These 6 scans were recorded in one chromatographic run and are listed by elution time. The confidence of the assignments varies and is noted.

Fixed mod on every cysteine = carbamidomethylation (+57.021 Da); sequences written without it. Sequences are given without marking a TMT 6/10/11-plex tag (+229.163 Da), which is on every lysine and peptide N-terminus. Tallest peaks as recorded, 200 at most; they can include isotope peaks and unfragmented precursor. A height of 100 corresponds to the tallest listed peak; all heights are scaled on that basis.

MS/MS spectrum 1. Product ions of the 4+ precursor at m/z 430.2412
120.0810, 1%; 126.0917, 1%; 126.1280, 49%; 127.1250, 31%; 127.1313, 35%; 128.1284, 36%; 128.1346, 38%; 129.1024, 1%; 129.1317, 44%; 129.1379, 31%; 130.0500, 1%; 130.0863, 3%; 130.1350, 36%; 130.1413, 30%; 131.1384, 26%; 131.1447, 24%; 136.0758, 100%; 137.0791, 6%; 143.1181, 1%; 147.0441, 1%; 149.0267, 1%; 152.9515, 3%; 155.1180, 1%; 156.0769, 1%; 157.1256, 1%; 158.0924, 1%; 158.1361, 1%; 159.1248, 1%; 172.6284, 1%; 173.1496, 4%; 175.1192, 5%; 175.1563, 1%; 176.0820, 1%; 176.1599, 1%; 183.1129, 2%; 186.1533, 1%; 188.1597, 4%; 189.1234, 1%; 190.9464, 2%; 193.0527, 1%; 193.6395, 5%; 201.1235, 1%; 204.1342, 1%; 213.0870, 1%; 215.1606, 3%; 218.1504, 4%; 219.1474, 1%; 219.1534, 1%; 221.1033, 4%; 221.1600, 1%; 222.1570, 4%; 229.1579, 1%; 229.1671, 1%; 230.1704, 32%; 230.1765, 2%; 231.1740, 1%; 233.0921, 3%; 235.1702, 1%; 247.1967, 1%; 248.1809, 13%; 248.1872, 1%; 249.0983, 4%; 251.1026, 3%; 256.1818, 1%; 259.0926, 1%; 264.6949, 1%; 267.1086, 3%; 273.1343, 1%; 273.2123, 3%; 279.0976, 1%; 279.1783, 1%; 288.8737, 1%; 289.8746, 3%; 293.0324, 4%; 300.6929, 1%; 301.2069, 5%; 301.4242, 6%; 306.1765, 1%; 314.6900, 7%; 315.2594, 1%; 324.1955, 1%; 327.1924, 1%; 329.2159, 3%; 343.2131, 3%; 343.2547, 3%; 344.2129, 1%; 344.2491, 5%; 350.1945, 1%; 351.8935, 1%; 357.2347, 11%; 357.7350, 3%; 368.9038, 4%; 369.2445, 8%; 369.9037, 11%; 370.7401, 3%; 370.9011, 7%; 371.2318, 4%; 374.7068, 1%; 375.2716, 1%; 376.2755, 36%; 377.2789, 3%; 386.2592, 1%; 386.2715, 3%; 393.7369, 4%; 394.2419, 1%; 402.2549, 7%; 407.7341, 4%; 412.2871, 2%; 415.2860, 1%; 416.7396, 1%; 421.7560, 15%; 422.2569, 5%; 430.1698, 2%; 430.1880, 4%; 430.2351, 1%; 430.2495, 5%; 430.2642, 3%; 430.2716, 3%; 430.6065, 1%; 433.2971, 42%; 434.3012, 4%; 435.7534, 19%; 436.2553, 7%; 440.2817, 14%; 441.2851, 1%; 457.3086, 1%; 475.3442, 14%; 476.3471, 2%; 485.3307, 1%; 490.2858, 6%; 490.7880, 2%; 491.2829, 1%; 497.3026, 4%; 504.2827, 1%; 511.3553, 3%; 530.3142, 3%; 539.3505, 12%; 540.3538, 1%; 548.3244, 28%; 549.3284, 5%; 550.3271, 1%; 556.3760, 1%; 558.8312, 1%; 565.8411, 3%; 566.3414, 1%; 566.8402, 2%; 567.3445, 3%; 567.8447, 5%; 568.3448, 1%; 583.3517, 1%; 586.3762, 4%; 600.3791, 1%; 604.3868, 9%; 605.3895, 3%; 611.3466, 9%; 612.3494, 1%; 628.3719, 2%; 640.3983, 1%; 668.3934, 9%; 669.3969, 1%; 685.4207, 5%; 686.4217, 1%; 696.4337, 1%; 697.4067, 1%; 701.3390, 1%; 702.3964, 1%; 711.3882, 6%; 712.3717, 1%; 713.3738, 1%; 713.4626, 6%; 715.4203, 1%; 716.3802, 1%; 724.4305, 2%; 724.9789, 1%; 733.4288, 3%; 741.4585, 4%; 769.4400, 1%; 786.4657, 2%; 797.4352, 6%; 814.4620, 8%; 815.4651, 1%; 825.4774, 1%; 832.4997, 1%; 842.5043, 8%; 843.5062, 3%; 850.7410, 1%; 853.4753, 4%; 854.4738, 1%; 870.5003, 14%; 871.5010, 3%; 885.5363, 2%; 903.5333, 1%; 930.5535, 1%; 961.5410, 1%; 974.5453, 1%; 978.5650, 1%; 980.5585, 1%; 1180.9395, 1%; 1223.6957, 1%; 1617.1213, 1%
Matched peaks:
376.2755 → y1
433.2971 → y2
548.3244 → y3
711.3882 → y4
386.2715 → b1
193.6395 → b1(2+)
628.3719 → b3
314.6900 → b3(2+)
741.4585 → b4
870.5003 → b5
435.7534 → b5(2+)
504.2827 → b6(2+)
415.2860 → y2-H2O
530.3142 → y3-H2O
497.3026 → b2-NH3
611.3466 → b3-NH3
306.1765 → b3-NH3(2+)
724.4305 → b4-NH3
853.4753 → b5-NH3
600.3791 → a3
713.4626 → a4
842.5043 → a5
249.0983 → internal-EH-H2O
251.1026 → internal-YN[Deamidated]-CO
267.1086 → internal-EH
279.0976 → internal-YN[Deamidated]
430.1698 → internal-EHY
136.0758 → imm(Y)
230.1704 → tag ion
126.1280 → reporter ion
127.1250 → reporter ion
127.1313 → reporter ion
128.1284 → reporter ion
128.1346 → reporter ion
129.1317 → reporter ion
129.1379 → reporter ion
130.1350 → reporter ion
130.1413 → reporter ion
131.1384 → reporter ion
131.1447 → reporter ion
137.0791 → imm(Y)+i
231.1740 → tag ion+i
377.2789 → y1+i
434.3012 → y2+i
436.2553 → b5(2+)+i
549.3284 → y3+i
550.3271 → y3+2i
612.3494 → b3-NH3+i
843.5062 → a5+i
854.4738 → b5-NH3+i
871.5010 → b5+i
Proposed peptide: RQNLEHYN[Deamidated]GK (90%)
Cleavages seen: 8 of 9

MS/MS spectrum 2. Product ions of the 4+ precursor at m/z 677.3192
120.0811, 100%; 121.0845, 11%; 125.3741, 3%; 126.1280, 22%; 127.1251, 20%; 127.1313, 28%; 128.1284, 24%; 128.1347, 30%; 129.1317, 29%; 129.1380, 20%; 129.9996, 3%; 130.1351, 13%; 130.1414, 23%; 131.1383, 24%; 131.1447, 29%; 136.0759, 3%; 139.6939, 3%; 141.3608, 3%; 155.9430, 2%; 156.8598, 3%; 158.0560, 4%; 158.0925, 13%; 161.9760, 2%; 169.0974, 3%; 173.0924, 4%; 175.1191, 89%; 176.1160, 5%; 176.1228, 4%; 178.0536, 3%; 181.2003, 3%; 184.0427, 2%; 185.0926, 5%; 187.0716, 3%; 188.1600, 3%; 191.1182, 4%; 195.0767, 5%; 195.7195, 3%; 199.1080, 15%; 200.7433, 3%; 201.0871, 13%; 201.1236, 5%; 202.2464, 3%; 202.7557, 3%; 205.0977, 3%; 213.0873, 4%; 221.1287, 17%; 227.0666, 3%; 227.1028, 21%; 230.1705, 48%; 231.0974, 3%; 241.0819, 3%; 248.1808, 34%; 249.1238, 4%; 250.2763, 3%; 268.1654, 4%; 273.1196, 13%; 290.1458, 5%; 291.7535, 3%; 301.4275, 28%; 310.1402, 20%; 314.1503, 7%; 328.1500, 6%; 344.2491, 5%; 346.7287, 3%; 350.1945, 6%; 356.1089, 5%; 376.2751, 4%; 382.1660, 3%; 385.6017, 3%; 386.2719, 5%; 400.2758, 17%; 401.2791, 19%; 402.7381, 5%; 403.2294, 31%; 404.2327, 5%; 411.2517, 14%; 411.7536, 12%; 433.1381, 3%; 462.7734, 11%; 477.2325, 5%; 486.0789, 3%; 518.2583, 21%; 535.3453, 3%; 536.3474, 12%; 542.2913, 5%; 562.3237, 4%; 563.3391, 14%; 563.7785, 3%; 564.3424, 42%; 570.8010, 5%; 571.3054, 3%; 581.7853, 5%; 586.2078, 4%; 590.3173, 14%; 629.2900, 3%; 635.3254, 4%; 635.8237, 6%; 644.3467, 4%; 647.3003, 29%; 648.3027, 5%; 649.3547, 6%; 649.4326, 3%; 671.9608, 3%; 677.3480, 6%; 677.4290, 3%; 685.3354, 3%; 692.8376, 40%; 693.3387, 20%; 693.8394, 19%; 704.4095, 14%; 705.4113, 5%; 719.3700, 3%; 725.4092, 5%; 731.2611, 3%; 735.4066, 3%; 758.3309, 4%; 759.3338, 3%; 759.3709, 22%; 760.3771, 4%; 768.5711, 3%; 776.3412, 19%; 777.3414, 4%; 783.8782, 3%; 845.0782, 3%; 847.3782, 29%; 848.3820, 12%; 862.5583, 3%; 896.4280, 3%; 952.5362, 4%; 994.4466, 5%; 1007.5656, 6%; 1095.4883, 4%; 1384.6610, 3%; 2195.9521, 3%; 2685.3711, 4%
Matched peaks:
175.1191 → y1
290.1458 → y2
403.2294 → y3
518.2583 → y4
647.3003 → y5
776.3412 → y6
847.3782 → y7
994.4466 → y8
1095.4883 → y9
386.2719 → b1
411.2517 → b5(2+)
952.5362 → b6
542.2913 → b7(2+)
570.8010 → b8(2+)
635.3254 → b9(2+)
1384.6610 → b10
692.8376 → b10(2+)
158.0925 → y1-NH3
273.1196 → y2-NH3
629.2900 → y5-H2O
758.3309 → y6-H2O
402.7381 → b5-NH3(2+)
173.0924 → internal-AE-CO
185.0926 → internal-DP-CO
187.0716 → internal-GE
199.1080 → internal-PE-CO
201.0871 → internal-AE
213.0873 → internal-DP
221.1287 → internal-TF-CO
227.1028 → internal-PE
231.0974 → internal-ET
249.1238 → internal-TF
310.1402 → internal-PET-H2O
328.1500 → internal-PET
433.1381 → internal-MGED
120.0811 → imm(F)
230.1705 → tag ion
126.1280 → reporter ion
127.1251 → reporter ion
127.1313 → reporter ion
128.1284 → reporter ion
128.1347 → reporter ion
129.1317 → reporter ion
129.1380 → reporter ion
130.1351 → reporter ion
130.1414 → reporter ion
131.1383 → reporter ion
131.1447 → reporter ion
121.0845 → imm(F)+i
176.1228 → y1+i
404.2327 → y3+i
411.7536 → b5(2+)+i
571.3054 → b8(2+)+i
635.8237 → b9(2+)+i
648.3027 → y5+i
693.3387 → b10(2+)+i
693.8394 → b10(2+)+2i
759.3338 → y6-H2O+i
777.3414 → y6+i
848.3820 → y7+i
Proposed peptide: RHLANMMGEDPETFAEEDIDR at M+1 (99%)
Cleavages seen: 16 of 20

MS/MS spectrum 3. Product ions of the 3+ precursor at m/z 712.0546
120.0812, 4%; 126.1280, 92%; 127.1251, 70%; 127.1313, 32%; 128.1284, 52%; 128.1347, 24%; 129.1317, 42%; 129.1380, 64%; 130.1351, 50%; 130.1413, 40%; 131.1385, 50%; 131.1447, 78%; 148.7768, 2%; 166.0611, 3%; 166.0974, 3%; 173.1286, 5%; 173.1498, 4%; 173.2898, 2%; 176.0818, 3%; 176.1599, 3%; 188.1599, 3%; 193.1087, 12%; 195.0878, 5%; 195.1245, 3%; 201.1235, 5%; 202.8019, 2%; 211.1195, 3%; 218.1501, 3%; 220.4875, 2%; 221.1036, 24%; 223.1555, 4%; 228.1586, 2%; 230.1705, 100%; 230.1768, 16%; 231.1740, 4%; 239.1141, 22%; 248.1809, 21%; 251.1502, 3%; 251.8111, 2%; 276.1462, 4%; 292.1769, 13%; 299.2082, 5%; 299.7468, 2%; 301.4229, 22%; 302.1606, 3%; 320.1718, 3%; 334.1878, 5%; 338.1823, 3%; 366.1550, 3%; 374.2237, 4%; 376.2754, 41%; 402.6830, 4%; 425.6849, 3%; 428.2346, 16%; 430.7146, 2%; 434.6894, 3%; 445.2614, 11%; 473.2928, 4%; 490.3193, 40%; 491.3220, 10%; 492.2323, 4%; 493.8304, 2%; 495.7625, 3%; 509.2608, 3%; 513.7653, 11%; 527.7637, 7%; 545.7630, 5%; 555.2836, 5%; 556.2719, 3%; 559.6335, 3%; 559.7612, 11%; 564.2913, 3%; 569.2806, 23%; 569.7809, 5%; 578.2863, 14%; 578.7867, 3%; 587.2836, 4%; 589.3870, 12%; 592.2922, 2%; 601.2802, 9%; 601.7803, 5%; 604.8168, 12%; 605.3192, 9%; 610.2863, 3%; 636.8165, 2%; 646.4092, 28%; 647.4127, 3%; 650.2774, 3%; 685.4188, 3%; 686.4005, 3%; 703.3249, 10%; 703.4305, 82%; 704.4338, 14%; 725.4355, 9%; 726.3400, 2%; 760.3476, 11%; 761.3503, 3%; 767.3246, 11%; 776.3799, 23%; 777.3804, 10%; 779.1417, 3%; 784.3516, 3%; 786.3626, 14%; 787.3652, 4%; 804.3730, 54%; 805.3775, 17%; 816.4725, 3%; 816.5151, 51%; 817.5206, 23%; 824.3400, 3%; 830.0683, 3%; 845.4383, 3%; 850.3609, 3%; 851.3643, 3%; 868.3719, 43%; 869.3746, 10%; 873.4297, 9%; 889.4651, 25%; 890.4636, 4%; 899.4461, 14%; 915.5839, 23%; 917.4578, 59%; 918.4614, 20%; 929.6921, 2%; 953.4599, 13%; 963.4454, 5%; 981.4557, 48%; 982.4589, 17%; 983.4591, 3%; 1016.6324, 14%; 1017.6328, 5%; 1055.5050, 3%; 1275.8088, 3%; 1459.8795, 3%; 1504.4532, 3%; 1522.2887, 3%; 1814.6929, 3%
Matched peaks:
376.2754 → y1
490.3193 → y2
589.3870 → y3
646.4092 → y4
703.4305 → y5
816.5151 → y6
915.5839 → y7
1016.6324 → y8
492.2323 → b2
767.3246 → b4
868.3719 → b5
981.4557 → b6
559.7612 → b7(2+)
610.2863 → b8(2+)
473.2928 → y2-NH3
686.4005 → y5-NH3
428.2346 → b2-CH4SO
703.3249 → b4-CH4SO
804.3730 → b5-CH4SO
850.3609 → b5-H2O
917.4578 → b6-CH4SO
963.4454 → b6-H2O
601.2802 → b8-H2O(2+)
953.4599 → a6
320.1718 → internal-HTV-H2O
338.1823 → internal-HTV
230.1705 → tag ion
126.1280 → reporter ion
127.1251 → reporter ion
127.1313 → reporter ion
128.1284 → reporter ion
128.1347 → reporter ion
129.1317 → reporter ion
129.1380 → reporter ion
130.1351 → reporter ion
130.1413 → reporter ion
131.1385 → reporter ion
131.1447 → reporter ion
231.1740 → tag ion+i
491.3220 → y2+i
601.7803 → b8-H2O(2+)+i
647.4127 → y4+i
704.4338 → y5+i
805.3775 → b5-CH4SO+i
817.5206 → y6+i
851.3643 → b5-H2O+i
869.3746 → b5+i
918.4614 → b6-CH4SO+i
982.4589 → b6+i
983.4591 → b6+2i
1017.6328 → y8+i
Proposed peptide: M[Oxidation]DW[Dioxidation]GTLHTVIGGVNK (90%)
Cleavages seen: 12 of 14

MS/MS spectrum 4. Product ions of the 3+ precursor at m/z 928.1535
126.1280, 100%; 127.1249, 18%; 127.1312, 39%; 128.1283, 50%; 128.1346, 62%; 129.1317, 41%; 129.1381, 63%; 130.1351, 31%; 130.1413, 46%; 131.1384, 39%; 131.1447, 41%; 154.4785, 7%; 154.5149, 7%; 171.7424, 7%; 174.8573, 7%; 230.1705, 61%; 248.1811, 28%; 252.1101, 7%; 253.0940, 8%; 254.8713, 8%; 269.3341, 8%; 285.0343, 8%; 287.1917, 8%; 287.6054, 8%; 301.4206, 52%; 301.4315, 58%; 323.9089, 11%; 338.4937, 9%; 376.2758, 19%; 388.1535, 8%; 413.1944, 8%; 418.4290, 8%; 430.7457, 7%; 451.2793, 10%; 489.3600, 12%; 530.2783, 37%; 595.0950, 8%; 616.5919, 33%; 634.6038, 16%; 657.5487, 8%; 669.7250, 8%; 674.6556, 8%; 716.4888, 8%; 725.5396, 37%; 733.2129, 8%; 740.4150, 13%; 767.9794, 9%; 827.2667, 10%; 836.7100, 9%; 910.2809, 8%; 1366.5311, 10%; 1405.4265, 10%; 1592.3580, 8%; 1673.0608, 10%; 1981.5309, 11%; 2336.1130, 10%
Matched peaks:
376.2758 → y1
489.3600 → y2
716.4888 → y5
287.1917 → b1
530.2783 → b3
740.4150 → b5
230.1705 → tag ion
126.1280 → reporter ion
127.1249 → reporter ion
127.1312 → reporter ion
128.1283 → reporter ion
128.1346 → reporter ion
129.1317 → reporter ion
129.1381 → reporter ion
130.1351 → reporter ion
130.1413 → reporter ion
131.1384 → reporter ion
131.1447 → reporter ion
Proposed peptide: GENPLSDEQSNHDINSVAGVLK at M+1 (75%); else GENPLSDEQSN[Deamidated]HDINSVAGVLK (5%); else something unlisted (20%)
A deamidated peptide is hard to tell from a heavier isotope of the unmodified one.

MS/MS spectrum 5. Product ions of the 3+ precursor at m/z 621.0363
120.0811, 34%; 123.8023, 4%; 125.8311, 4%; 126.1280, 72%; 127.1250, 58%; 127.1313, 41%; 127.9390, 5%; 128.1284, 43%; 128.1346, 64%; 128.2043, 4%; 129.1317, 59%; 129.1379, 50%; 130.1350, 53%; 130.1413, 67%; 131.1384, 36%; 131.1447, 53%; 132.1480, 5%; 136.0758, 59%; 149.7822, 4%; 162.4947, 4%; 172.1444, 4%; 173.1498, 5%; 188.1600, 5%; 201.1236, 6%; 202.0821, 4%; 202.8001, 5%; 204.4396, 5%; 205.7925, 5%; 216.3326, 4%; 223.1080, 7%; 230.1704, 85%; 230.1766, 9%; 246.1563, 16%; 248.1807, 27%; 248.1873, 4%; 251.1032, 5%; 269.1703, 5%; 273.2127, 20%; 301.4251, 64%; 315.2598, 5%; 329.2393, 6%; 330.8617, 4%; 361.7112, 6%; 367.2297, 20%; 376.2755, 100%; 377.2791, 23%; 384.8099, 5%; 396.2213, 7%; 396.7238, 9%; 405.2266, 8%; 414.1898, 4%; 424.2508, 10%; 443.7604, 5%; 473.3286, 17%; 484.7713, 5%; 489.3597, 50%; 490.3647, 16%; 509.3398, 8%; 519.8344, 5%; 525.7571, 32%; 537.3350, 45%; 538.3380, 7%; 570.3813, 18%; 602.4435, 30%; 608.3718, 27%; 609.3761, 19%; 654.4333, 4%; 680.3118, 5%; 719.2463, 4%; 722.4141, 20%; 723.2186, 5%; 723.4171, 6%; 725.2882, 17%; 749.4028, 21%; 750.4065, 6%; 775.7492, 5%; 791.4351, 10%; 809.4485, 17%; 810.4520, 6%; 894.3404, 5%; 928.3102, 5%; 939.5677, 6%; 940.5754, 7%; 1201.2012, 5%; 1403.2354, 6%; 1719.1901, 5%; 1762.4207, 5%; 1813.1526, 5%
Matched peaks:
376.2755 → y1
489.3597 → y2
602.4435 → y3
939.5677 → y6
367.2297 → b1
424.2508 → b2
537.3350 → b3
269.1703 → b3(2+)
608.3718 → b4
722.4141 → b5
361.7112 → b5(2+)
809.4485 → b6
405.2266 → b6(2+)
791.4351 → b6-H2O
396.2213 → b6-H2O(2+)
509.3398 → a3
201.1236 → internal-SI
202.0821 → internal-NS
223.1080 → internal-SY-CO
251.1032 → internal-SY
136.0758 → imm(Y)
230.1704 → tag ion
126.1280 → reporter ion
127.1250 → reporter ion
127.1313 → reporter ion
128.1284 → reporter ion
128.1346 → reporter ion
129.1317 → reporter ion
129.1379 → reporter ion
130.1350 → reporter ion
130.1413 → reporter ion
131.1384 → reporter ion
131.1447 → reporter ion
132.1480 → reporter ion+i
377.2791 → y1+i
490.3647 → y2+i
538.3380 → b3+i
609.3761 → b4+i
723.4171 → b5+i
810.4520 → b6+i
940.5754 → y6+i
Proposed peptide: HGLANSISSYLIK (99%)
Cleavages seen: 10 of 12

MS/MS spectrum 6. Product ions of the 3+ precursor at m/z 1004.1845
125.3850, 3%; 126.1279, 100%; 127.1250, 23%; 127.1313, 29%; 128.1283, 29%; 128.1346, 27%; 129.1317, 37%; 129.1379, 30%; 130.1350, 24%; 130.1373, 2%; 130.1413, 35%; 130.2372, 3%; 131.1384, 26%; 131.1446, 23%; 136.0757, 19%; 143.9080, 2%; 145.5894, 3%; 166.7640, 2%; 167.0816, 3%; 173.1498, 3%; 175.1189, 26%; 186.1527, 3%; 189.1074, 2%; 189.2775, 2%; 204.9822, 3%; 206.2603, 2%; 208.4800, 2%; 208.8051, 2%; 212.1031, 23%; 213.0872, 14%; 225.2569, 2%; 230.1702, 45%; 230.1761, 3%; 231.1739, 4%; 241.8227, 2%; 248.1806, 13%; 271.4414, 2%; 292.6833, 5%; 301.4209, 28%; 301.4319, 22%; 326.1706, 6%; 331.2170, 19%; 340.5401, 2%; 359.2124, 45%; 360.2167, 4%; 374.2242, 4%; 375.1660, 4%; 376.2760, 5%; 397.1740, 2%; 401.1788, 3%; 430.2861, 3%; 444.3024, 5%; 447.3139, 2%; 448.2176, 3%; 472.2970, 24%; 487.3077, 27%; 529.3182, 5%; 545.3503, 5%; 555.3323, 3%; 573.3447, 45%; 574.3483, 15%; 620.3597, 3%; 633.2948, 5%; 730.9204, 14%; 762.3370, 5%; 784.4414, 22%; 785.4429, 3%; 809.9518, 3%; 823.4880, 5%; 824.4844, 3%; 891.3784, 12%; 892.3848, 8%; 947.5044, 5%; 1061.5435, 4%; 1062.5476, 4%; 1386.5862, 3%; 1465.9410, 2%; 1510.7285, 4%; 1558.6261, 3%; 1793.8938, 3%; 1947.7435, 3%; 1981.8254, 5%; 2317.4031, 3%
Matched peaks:
175.1189 → y1
633.2948 → y6
762.3370 → y7
891.3784 → y8
1510.7285 → y11
359.2124 → b1
472.2970 → b2
573.3447 → b3
784.4414 → b5
947.5044 → b6
1061.5435 → b7
401.1788 → y4-NH3
555.3323 → b3-H2O
331.2170 → a1
444.3024 → a2
545.3503 → a3
212.1031 → internal-PN
213.0872 → internal-PD
326.1706 → internal-PDI
375.1660 → internal-PNY
620.3597 → internal-FKD
136.0757 → imm(Y)
230.1702 → tag ion
126.1279 → reporter ion
127.1250 → reporter ion
127.1313 → reporter ion
128.1283 → reporter ion
128.1346 → reporter ion
129.1317 → reporter ion
129.1379 → reporter ion
130.1350 → reporter ion
130.1373 → reporter ion
130.1413 → reporter ion
131.1384 → reporter ion
131.1446 → reporter ion
231.1739 → tag ion+i
360.2167 → b1+i
574.3483 → b3+i
785.4429 → b5+i
892.3848 → y8+i
1062.5476 → b7+i
Proposed peptide: ELTPNYNPDIIFKDEENTGADR at M+1 (99%)
Cleavages seen: 11 of 21

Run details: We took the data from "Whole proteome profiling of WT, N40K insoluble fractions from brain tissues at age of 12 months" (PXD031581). Organism: Mus musculus. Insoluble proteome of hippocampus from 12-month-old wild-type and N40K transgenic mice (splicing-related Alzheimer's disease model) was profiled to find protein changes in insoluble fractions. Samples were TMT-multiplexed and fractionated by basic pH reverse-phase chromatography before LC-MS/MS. Experimental condition: run type: fraction series; material: hippocampus; time: 12 months of age; extract: RIPA-insoluble fraction (8 M urea, 2% SDS); tmt mix: wild type and N40K transgenic; fraction: 35. Enzymatic digestion was performed using trypsin. For these measurements the instrument was Q Exactive HF and fragmentation was done by HCD.